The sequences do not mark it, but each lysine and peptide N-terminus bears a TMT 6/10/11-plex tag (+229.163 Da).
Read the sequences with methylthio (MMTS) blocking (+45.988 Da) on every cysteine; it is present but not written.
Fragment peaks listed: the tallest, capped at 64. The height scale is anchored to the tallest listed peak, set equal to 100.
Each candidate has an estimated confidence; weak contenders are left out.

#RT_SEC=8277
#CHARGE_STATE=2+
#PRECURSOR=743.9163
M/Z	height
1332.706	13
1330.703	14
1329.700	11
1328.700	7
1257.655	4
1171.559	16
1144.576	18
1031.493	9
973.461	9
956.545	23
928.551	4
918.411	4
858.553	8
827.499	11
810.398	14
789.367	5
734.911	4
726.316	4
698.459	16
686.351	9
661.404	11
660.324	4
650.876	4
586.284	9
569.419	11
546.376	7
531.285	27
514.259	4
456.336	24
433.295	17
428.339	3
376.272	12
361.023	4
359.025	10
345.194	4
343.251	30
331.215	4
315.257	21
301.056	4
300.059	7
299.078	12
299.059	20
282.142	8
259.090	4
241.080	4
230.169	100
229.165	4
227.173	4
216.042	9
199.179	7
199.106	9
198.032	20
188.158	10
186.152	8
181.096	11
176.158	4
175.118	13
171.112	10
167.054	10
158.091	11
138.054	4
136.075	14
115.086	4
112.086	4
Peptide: LLLEEEPTTGR
Confidence: 99%
Mods: only the fixed ones
Theoretical neutral mass: 1485.8242 Da
Mass error: -4.1 ppm
Share of listed intensity explained: 48%
Bonds covered: 7 of 10
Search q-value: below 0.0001
Residues whose order the peaks leave open: P7-G10
Peaks accounted for:
* 112.09 = immonium R-NH3
* 158.09 = y1-NH3+
* 175.12 = y1+
* 230.17 = intact tag
* 315.26 = a1+
* 343.25 = b1+
* 428.34 = a2+
* 456.34 = b2+
* 514.26 = y5-NH3+
* 531.29 = y5+
* 569.42 = b3+
* 660.32 = y6+
* 698.46 = b4+
* 734.91 = precursor-H2O++
* 789.37 = y7+
* 827.50 = b5+
* 918.41 = y8+
* 928.55 = a6+
* 956.55 = b6+
* 1031.49 = y9+
* 1144.58 = y10+

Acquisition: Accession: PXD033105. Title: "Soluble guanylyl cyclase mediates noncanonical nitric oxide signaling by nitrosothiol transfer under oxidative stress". The study covers Mus musculus and Rattus norvegicus. Enzymatic digestion was performed using trypsin. MS used: Q Exactive HF.